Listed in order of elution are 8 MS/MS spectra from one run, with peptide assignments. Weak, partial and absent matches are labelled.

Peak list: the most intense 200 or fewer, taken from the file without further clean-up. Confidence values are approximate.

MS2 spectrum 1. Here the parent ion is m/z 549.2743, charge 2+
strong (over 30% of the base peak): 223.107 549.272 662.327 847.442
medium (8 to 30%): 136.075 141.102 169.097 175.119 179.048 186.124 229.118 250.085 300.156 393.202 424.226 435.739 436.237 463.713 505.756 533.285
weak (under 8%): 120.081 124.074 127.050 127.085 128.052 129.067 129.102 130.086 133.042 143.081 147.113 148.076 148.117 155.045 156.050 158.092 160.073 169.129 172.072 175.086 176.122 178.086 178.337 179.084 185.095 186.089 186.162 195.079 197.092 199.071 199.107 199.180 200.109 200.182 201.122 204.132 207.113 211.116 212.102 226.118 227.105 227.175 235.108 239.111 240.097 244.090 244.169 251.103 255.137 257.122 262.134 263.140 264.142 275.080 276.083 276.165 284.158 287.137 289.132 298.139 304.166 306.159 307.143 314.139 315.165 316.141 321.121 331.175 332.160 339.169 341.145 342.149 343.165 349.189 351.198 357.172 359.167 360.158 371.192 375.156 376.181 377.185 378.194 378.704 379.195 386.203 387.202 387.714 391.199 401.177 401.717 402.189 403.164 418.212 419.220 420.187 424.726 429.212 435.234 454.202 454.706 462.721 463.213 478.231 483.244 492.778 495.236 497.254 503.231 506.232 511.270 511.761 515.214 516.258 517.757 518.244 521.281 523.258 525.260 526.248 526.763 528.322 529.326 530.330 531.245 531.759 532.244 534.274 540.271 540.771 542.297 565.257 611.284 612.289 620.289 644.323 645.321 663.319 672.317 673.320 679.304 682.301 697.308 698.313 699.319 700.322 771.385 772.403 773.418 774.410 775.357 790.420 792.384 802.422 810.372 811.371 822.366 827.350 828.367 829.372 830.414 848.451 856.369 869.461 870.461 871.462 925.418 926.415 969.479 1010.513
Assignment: SYK[Carbamidomethyl]ENIMR (0.75)
Peak assignments: precursor²⁺ at 549.272, y5 at 662.327, y6 at 847.442, a2 at 223.107, y6²⁺ at 424.226, y4 at 533.285, y1 at 175.119, Y immonium at 136.075, y7²⁺ at 505.756, y2 at 306.159, y5-H2O at 644.323, y5-H2O iso1 at 645.321, b5 at 679.304, y2-NH3 at 289.132, y6-NH3 at 830.414, b3-H2O at 418.212, internal-K[Carbamidomethyl]EN at 429.212, b4 at 565.257, precursor-H2O²⁺ at 540.271, y4-NH3 at 516.258, b2 at 251.103, b6 at 792.384, y1-NH3 at 158.092, y6 iso1 at 848.451, internal-YK[Carbamidomethyl] at 349.189, internal-K[Carbamidomethyl]ENI at 542.297, y7 at 1010.513, internal-YK[Carbamidomethyl]E at 478.231, precursor-H2O²⁺ iso1 at 540.771, y6²⁺ iso1 at 424.726, b6-NH3 at 775.357, y1 iso1 at 176.122, internal-K[Carbamidomethyl]E at 315.165

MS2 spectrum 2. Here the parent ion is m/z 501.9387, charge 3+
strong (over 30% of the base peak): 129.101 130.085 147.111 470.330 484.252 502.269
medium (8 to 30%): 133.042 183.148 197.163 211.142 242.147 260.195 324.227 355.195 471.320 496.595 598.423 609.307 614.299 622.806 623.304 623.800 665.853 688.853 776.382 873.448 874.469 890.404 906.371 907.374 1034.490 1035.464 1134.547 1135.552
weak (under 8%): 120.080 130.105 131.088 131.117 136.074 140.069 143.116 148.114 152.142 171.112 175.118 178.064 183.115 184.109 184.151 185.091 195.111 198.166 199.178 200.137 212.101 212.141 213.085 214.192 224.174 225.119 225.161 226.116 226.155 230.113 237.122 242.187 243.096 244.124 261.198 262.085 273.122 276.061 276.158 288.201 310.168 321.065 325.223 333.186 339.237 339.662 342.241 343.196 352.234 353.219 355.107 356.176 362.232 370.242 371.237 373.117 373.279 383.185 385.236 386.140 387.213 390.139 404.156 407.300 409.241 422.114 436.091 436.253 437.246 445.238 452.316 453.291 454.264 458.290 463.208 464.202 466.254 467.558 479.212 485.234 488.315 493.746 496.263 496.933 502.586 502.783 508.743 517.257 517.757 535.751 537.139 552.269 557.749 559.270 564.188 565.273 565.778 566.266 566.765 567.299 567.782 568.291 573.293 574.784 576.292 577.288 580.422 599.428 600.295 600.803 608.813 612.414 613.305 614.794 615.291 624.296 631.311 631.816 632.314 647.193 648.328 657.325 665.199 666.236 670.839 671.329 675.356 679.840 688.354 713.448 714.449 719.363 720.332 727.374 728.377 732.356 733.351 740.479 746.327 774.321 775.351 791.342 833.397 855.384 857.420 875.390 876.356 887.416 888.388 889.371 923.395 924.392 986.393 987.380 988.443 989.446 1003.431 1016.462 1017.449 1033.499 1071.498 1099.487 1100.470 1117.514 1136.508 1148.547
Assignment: KLQTC[Carbamidomethyl]C[Carbamidomethyl]DKPLLK (0.99)
Calculated monoisotopic mass: 1502.7949 Da
Order not shown by the fragments: none
Peak assignments: y1-H2O at 129.101, y1 at 147.111, y1-NH3 at 130.085, y4 at 470.330, y2 at 260.195, y10-NH3²⁺ at 623.304, y10-NH3²⁺ iso1 at 623.800, b7 at 906.371, b7 iso1 at 907.374, C(cam) immonium at 133.042, b5-NH3 at 614.299, y9 at 1134.547, b10²⁺ at 622.806, internal-PLL at 324.227, y5 at 598.423, b3 at 370.242, y1-H2O iso1 at 130.105, b3-NH3 at 353.219, b2 at 242.187, y8 at 1033.499, internal-C[Carbamidomethyl]DK at 404.156, b2-H2O at 224.174, b4-NH3 at 454.264, b9²⁺ at 566.266, y8²⁺ iso1 at 517.757, b9²⁺ iso1 at 566.765, y9²⁺ at 567.782, y6 at 713.448, y5 iso1 at 599.428, b5 at 631.311, b3-H2O at 352.234, y11-NH3²⁺ at 679.840, y4-H2O at 452.316, y8²⁺ at 517.257, y9-NH3 at 1117.514, internal-C[Carbamidomethyl]C[Carbamidomethyl]D at 436.091, internal-TC[Carbamidomethyl]C[Carbamidomethyl]D at 537.139, y2 iso1 at 261.198, b6-NH3 at 774.321, internal-LQT at 343.196, y1 iso1 at 148.114, b8-NH3 at 1017.449, y11²⁺ at 688.354, y6 iso1 at 714.449, internal-KPL at 339.237, y3 at 373.279, y9-NH3²⁺ at 559.270, b2-NH3 at 225.161, internal-C[Carbamidomethyl]C[Carbamidomethyl]DK at 564.188, b6 at 791.342, b11-NH3²⁺ at 670.839, internal-TC[Carbamidomethyl]C[Carbamidomethyl] at 422.114, y10-NH3²⁺ iso2 at 624.296, internal-QTC[Carbamidomethyl] at 390.139, precursor-NH3³⁺ at 496.263, y1-NH3 iso1 at 131.088, y8-NH3²⁺ at 508.743, b5-H2O at 613.305, a2 at 214.192, b8-H2O at 1016.462, y7²⁺ at 437.246, b9-NH3²⁺ at 557.749

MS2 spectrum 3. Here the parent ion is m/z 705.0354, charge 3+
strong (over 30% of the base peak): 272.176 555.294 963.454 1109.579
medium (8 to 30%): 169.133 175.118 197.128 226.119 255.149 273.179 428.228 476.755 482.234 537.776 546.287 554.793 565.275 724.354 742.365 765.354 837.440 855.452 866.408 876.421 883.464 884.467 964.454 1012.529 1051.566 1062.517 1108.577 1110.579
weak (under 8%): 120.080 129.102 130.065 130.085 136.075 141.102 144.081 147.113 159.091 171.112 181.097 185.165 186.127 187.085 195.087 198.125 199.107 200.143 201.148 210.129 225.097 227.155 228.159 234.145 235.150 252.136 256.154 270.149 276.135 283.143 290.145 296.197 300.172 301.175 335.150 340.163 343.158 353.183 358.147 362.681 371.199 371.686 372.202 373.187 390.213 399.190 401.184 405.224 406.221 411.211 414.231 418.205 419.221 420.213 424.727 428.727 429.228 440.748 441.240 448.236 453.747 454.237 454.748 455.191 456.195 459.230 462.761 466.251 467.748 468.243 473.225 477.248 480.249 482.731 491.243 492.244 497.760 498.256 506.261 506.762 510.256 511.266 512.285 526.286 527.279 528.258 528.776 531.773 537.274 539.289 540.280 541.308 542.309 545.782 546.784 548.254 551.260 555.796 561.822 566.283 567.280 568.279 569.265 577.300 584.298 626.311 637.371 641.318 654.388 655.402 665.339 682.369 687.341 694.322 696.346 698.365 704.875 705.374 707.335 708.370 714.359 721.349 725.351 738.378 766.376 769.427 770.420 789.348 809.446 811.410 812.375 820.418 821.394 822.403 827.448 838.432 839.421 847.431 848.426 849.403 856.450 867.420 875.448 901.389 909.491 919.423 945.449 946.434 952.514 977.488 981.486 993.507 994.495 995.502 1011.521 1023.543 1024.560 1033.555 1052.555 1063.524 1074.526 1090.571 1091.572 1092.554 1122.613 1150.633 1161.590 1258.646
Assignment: FGK[Carbamidomethyl]HGGTIPVVPTAEFQDR (0.60); else FGKH[Carbamidomethyl]GGTIPVVPTAEFQDR (0.10)
The peaks do not settle the modification site.
Peak assignments (first sequence): y8 at 963.454, b8 at 855.452, y7 at 866.408, y6 at 765.354, b8²⁺ at 428.228, y8 iso1 at 964.454, y8²⁺ at 482.234, b9²⁺ at 476.755, b8-H2O at 837.440, b10 at 1051.566, b7-H2O at 724.354, y1 at 175.118, y4 at 565.275, b7 at 742.365, y9 at 1062.517, y5 at 694.322, y8-H2O at 945.449, a8 at 827.448, y8-NH3 at 946.434, y11 at 1258.646, b11 at 1150.633, b8 iso1 at 856.450, b9-H2O²⁺ at 467.748, b2-H2O at 187.085, internal-PVV at 296.197, b8-NH3 at 838.432, b8-H2O²⁺ at 419.221, b7-H2O²⁺ at 362.681, y8²⁺ iso1 at 482.731, F immonium at 120.080, b10²⁺ at 526.286, b4-NH3 at 510.256, internal-PTAE at 399.190, y9 iso1 at 1063.524, y10 at 1161.590, b9-NH3²⁺ at 468.243, b4 at 527.279, y4²⁺ at 283.143, b7²⁺ at 371.686, b6 at 641.318, b5 at 584.298, b10-H2O at 1033.555, y9²⁺ at 531.773, b9 at 952.514, y3 at 418.205, b3 at 390.213, y4 iso1 at 566.283, y4-NH3 at 548.254, y3-NH3 at 401.184, y2 at 290.145, b8²⁺ iso1 at 428.727, y8-H2O²⁺ at 473.225, b3-NH3 at 373.187

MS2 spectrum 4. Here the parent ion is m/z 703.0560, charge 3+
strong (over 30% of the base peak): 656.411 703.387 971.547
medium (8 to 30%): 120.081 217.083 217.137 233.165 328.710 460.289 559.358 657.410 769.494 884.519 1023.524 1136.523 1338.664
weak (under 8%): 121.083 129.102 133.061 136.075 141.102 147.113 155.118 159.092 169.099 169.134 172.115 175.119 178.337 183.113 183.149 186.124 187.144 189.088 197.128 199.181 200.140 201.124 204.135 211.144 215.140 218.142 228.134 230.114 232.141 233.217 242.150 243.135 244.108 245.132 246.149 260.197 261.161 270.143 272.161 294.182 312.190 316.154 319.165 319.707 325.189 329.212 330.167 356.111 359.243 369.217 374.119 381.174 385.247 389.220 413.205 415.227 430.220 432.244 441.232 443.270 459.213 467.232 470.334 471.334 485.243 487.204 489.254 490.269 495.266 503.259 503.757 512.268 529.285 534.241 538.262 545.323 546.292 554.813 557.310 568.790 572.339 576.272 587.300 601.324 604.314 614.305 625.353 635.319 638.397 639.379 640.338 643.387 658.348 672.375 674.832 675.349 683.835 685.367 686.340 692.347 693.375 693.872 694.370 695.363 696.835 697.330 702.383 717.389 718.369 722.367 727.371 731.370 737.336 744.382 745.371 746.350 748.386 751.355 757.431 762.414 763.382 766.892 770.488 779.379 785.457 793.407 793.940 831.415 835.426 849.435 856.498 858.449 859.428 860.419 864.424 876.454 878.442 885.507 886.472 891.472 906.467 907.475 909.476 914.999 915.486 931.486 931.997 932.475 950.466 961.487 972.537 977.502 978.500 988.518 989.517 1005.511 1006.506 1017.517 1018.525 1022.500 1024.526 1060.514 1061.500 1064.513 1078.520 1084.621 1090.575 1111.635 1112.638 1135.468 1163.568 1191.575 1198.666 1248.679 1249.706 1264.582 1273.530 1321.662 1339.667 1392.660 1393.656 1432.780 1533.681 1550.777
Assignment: FLQTK[Carbamidomethyl]SFNISDIPVTAIR (0.75)
Peak assignments: y6 at 656.411, y9 at 971.547, F immonium at 120.081, a2 at 233.165, b8 at 1023.524, y8 at 884.519, y7 at 769.494, y6²⁺ at 328.710, y4 at 460.289, y6 iso1 at 657.410, b11 at 1338.664, y5 at 559.358, y1 at 175.119, b2 at 261.161, internal-PV-CO at 169.134, b7 at 909.476, internal-IP-CO at 183.149, y10 at 1084.621, internal-PV at 197.128, y6-NH3 at 639.379, y16-NH3²⁺ at 915.486, internal-PVTA at 369.217, internal-IP at 211.144, b6 at 762.414, internal-VTA at 272.161, internal-NI at 228.134, b8 iso1 at 1024.526, b7-H2O at 891.472, b8-NH3 at 1006.506, y16-H2O²⁺ at 914.999, b8²⁺ at 512.268, b11 iso1 at 1339.667, internal-IS at 201.124, b3 at 389.220, y3 at 359.243, internal-NI-CO at 200.140, b11-NH3 at 1321.662, y11 at 1198.666, y13 at 1432.780, b8-NH3²⁺ at 503.757, y6²⁺ iso1 at 329.212, internal-SDIP at 413.205, b8-H2O at 1005.511, internal-IS-H2O at 183.113, b8-H2O²⁺ at 503.259, internal-QTK[Carbamidomethyl] at 415.227, y7²⁺ at 385.247, b4 at 490.269, y6-H2O at 638.397, b5-NH3 at 658.348, internal-QT at 230.114, internal-LQ at 242.150, y4-NH3 at 443.270, F immonium iso1 at 121.083, y6-H2O²⁺ at 319.707

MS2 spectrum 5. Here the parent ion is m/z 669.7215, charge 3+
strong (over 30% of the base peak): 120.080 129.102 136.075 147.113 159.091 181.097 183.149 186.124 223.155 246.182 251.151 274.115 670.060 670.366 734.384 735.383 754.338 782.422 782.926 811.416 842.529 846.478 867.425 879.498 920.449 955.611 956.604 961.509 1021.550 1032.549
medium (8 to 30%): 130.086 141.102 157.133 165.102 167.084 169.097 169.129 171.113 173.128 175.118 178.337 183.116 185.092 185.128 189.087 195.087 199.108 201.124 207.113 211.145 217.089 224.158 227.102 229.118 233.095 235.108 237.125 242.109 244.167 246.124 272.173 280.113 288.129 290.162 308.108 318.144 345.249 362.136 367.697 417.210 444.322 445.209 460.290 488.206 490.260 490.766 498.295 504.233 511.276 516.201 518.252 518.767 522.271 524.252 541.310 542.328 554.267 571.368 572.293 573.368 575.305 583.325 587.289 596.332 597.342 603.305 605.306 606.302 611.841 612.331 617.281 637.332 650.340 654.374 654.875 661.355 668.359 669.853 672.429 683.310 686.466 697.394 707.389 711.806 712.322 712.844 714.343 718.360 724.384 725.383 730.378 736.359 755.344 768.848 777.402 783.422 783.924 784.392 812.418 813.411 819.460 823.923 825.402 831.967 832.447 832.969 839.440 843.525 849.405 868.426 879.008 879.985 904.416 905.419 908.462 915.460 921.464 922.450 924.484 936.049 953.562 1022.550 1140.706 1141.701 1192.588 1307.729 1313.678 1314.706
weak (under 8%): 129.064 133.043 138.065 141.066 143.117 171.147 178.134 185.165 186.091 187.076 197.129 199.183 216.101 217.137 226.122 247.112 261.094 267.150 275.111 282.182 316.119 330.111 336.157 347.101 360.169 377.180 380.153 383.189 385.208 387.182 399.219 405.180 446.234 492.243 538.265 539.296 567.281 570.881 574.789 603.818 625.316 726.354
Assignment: HISTDEALK[Carbamidomethyl]LGILDVVVK (0.90)
Calculated monoisotopic mass: 2006.1412 Da
Order not shown by the fragments: H1-I2, S3-D5, G11-I12, L13-D14
Peak assignments: a2 at 223.155, b14²⁺ iso1 at 782.926, b2 at 251.151, b14²⁺ at 782.422, y8 at 842.529, y1-H2O at 129.102, b7 at 754.338, y9 at 955.611, b8 at 867.425, y1 at 147.113, y2 at 246.182, y5-NH3 at 542.328, b11-NH3²⁺ at 603.305, b6 at 683.310, b7 iso1 at 755.344, y16²⁺ at 879.008, b8 iso1 at 868.426, b14²⁺ iso2 at 783.422, y3 at 345.249, b5 at 554.267, y1-NH3 at 130.086, b8-H2O at 849.405, b10²⁺ at 583.325, b9-NH3²⁺ at 518.252, y4 at 444.322, y6 at 672.429, y3²⁺ at 173.128, b14²⁺ iso3 at 783.924, a2 iso1 at 224.158, b15²⁺ at 831.967, y10²⁺ at 570.881

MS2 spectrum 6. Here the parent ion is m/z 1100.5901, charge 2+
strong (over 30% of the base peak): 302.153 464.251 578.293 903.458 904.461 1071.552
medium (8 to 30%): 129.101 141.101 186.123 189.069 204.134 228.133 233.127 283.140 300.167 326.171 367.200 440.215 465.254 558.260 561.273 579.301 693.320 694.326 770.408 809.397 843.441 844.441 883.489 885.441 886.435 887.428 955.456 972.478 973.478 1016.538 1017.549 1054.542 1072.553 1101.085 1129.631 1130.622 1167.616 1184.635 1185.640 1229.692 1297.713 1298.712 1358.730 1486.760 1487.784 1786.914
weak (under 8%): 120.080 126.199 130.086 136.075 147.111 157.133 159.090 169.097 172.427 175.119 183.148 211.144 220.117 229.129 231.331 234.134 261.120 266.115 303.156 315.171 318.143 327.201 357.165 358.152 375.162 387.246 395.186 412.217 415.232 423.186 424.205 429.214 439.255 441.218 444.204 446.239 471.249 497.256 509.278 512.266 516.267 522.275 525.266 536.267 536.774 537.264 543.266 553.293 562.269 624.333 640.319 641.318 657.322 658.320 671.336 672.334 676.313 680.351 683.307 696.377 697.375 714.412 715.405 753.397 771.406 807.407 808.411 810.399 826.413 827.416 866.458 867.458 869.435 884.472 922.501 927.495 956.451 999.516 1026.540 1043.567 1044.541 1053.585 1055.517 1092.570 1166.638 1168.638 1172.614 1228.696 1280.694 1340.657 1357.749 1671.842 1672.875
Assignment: MGLINK[Carbamidomethyl]EEVLLPLDNPYGK (0.70)
Peak assignments: y8 at 903.458, y8 iso1 at 904.461, y4 at 464.251, b3 at 302.153, b9 at 1071.552, y5 at 578.293, b9 iso1 at 1072.553, b10 iso1 at 1185.640, y9 at 1016.538, b10 at 1184.635, b8 at 972.478, internal-PLDN at 440.215, b11 iso1 at 1298.712, y9 iso1 at 1017.549, y4 iso1 at 465.254, y2 at 204.134, b2 at 189.069, b7 at 843.441, b8 iso1 at 973.478, y10 at 1129.631, y8-NH3 at 886.435, b11 at 1297.713, y6 at 693.320, internal-PLD at 326.171, y2-H2O at 186.123, y5 iso1 at 579.301, y3 at 367.200, internal-NK[Carbamidomethyl] at 300.167, b8-NH3 at 955.456, y5-NH3 at 561.273, y11 iso1 at 1229.692, b7 iso1 at 844.441, y1-H2O at 129.101, internal-IN at 228.133, y8-H2O at 885.441, y6 iso1 at 694.326, b10-NH3 at 1167.616, internal-PYG at 318.143, b7-NH3 at 826.413, y11 at 1228.696, b8-NH3 iso1 at 956.451, y12 at 1357.749, b7-NH3 iso1 at 827.416, b10-H2O at 1166.638, y4-H2O at 446.239, y15-H2O²⁺ at 884.472, Y immonium at 136.075, b3 iso1 at 303.156, internal-LP-CO at 183.148, internal-LP at 211.144, internal-PLDN iso1 at 441.218, internal-PLDNP at 537.264, b11-NH3 at 1280.694, y9-NH3 at 999.516, b6-NH3 at 697.375, internal-LPLD at 439.255, b6-H2O at 696.377, b4 at 415.232, y1 at 147.111, y1-NH3 at 130.086

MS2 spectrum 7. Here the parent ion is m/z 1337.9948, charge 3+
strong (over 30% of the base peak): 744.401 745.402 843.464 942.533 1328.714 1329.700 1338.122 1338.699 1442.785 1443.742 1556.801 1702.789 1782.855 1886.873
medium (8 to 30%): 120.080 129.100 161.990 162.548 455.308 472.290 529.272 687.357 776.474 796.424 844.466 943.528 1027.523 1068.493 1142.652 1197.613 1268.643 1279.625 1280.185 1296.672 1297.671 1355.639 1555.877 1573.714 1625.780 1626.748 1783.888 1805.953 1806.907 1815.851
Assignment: RLGKPEDC[Carbamidomethyl]AGIVSFLC[Carbamidomethyl]SEDASYIN[Deamidated]GETVVVGGGTPSRL (0.80); else RLGKPEDC[Carbamidomethyl]AGIVSFLC[Carbamidomethyl]SEDASYINGETVVVGGGTPSRL with an M+1 precursor (0.10)
Deamidation and a 13C precursor both add about 1 Da.
Peak assignments (first sequence): y8 at 744.401, y10 at 942.533, y15 at 1443.742, y9 at 843.464, y14 at 1328.714, y8 iso1 at 745.402, y18 at 1806.907, b7 at 796.424, b30-H2O²⁺ at 1625.780, y4 at 472.290, y9 iso1 at 844.466, b11 at 1197.613, y10 iso1 at 943.528, b12 iso1 at 1297.671, y12 at 1142.652, b12-NH3 at 1279.625, b12 at 1296.672, F immonium at 120.080, b4 at 455.308

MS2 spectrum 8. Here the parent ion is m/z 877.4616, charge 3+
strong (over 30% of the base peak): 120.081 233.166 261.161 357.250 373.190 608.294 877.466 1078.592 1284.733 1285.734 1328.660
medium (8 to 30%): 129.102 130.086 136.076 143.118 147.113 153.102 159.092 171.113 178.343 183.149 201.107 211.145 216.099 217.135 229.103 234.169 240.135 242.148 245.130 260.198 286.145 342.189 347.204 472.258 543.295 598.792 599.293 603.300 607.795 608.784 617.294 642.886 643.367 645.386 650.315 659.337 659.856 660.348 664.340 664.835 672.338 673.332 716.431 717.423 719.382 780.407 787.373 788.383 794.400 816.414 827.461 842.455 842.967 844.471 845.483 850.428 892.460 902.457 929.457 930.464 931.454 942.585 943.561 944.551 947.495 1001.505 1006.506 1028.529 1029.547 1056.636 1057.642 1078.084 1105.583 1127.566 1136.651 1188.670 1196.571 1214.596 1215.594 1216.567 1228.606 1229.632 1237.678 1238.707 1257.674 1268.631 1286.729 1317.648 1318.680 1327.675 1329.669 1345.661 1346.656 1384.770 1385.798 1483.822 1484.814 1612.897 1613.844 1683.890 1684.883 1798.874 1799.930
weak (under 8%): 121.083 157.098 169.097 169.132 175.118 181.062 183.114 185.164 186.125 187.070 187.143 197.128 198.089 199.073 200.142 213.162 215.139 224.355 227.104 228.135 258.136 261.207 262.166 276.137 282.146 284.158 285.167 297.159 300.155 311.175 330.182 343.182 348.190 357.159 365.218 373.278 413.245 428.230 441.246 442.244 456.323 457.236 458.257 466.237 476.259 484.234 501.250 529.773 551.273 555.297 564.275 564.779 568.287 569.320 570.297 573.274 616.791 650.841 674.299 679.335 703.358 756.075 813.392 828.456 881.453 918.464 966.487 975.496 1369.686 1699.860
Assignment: AVAWLHDHAGSSIPMLVQ[Deamidated]AANSLLK (0.25); else AVAWLHDHAGSSIPMLVQAANSLLK with an M+1 precursor (0.05)
Peak assignments (first sequence): precursor³⁺ at 877.466, y12 at 1285.734, b12-H2O²⁺ iso1 at 608.294, b12-H2O²⁺ at 607.795, b13-H2O at 1327.675, y7 at 716.431, y9 at 944.551, y1 at 147.113, b12-H2O iso1 at 1215.594, y17-NH3 at 1683.890, b12-H2O at 1214.596, b13 iso1 at 1346.656, a2 at 143.118, y17-NH3²⁺ at 842.455, b2 at 171.113, internal-AGS at 216.099, y12 iso1 at 1286.729, W immonium at 159.092, y16-NH3 at 1612.897, y17-NH3 iso1 at 1684.883, b9 at 1001.505, y1-H2O at 129.102, y8-H2O at 827.461, y12²⁺ at 643.367, b13 at 1345.661, y11 at 1188.670, b2-H2O at 153.102, b13-H2O²⁺ at 664.340, b13²⁺ at 673.332, y6 at 645.386, b15²⁺ at 787.373, b3 at 242.148, y2 at 260.198, y1-NH3 at 130.086, b11-H2O²⁺ iso1 at 564.779, b11²⁺ at 573.274, b12²⁺ at 616.791, b10²⁺ at 529.773, internal-VQ[Deamidated]A at 300.155, b11-H2O²⁺ at 564.275, y3 at 373.278, internal-PMLVQ[Deamidated] at 570.297, b9²⁺ at 501.250, b4 at 428.230, y3²⁺ at 187.143, internal-AGS-H2O at 198.089

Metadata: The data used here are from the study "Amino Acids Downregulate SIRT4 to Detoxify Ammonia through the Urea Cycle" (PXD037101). The sample material stems from Mus musculus. Sample details: material: liver; extract: carbamyl-lysine peptide immunoenrichment. Cleaved with trypsin. The measurements used Orbitrap Fusion Lumos as the mass spectrometer and HCD for fragmentation.